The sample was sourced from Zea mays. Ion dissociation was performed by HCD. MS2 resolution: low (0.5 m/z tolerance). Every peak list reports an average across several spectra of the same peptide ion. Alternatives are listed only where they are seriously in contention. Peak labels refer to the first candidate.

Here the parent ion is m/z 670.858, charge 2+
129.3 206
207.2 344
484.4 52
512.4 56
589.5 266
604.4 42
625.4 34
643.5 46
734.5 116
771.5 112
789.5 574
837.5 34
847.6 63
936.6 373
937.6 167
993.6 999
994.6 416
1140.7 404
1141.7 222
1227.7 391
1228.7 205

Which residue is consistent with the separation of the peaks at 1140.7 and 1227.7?
The two peaks differ by 87.0; this matches serine (S), residue mass 87.0.

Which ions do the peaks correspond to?
589.5 → y5
789.5 → y7
936.6 → y8
993.6 → y9
1140.7 → y10
1227.7 → y11
484.4 → y4-H2O
643.5 → y6-NH3
771.5 → y7-H2O
734.5 → b7-H2O
937.6 → y8 isotope
994.6 → y9 isotope
1141.7 → y10 isotope
1228.7 → y11 isotope

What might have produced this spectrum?
ISFGFEASELLK, probability 0.99